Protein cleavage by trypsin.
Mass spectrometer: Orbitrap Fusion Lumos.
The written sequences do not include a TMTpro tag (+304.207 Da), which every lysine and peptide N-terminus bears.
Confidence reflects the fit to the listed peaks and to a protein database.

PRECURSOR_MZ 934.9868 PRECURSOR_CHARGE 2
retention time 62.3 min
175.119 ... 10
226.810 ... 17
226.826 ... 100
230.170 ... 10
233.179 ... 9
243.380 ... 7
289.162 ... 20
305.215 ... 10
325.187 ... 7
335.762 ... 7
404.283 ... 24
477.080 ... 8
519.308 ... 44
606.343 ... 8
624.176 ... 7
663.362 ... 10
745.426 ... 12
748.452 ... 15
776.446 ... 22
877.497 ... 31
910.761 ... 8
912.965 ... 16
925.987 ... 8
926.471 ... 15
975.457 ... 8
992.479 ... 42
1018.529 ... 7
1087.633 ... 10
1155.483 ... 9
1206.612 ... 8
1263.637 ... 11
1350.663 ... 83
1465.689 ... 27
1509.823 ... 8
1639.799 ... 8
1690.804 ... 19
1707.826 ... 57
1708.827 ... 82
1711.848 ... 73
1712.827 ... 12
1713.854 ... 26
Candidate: VDSGLTPLNSYENR
Certainty: 99%
Alternative assignments: nothing close
Chemical formula: C74[13C]7H130N20[15N]2O28
Precursor error: -0.5 ppm
Bonds covered: 9 of 13
Observed mass: 1867.959 Da
Assigned peaks: 175.119 = y1; 289.162 = y2; 992.479 = y8; 1206.612 = y10; 1263.637 = y11; 1350.663 = y12; 1465.689 = y13; 404.283 = b1; 519.308 = b2; 606.343 = b3; 663.362 = b4; 776.446 = b5; 877.497 = b6; 1087.633 = b8; 975.457 = y8-NH3; 748.452 = a5; 925.987 = precursor-H2O^2; 926.471 = precursor-NH3^2; 325.187 = int. PLN; 305.215 = whole tag